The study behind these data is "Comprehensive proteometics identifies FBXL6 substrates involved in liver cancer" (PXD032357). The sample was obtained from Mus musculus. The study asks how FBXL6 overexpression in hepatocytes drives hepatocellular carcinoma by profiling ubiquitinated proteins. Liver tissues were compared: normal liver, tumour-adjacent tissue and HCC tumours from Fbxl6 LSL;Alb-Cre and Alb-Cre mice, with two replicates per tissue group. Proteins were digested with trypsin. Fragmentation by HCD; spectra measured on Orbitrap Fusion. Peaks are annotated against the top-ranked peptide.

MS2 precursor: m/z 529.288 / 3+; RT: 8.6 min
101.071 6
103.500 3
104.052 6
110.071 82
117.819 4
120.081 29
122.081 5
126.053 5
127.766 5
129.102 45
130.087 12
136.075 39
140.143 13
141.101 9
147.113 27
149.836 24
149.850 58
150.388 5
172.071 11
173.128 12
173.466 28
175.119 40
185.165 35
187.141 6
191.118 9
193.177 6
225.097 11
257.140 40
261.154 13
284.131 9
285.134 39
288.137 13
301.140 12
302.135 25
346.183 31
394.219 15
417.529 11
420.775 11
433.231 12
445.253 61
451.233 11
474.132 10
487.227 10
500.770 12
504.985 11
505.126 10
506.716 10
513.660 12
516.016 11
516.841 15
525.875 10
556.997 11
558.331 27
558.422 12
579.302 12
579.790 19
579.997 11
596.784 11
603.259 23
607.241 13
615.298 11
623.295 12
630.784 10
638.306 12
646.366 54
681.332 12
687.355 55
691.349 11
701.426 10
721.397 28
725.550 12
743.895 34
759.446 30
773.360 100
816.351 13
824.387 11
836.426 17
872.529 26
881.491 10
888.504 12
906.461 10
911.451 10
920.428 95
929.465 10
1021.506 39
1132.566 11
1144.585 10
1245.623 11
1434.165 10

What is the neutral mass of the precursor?
The value is 1584.842 Da, the product of (m/z − 1.00728) and 3.

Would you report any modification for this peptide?
No, none to report.

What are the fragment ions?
{"101.071": "imm(Q)", "110.071": "imm(H)", "136.075": "imm(Y)", "175.119": "y1+", "185.165": "a2+", "346.183": "y3+", "433.231": "b8++", "445.253": "y4+", "558.331": "y5+", "579.790": "y10++", "623.295": "y11++", "687.355": "y12++", "721.397": "y6+", "743.895": "y13++", "836.426": "y7+", "1021.506": "y9+"}

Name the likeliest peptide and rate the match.
VLKSHGQDYLVGNR
P(correct): 99%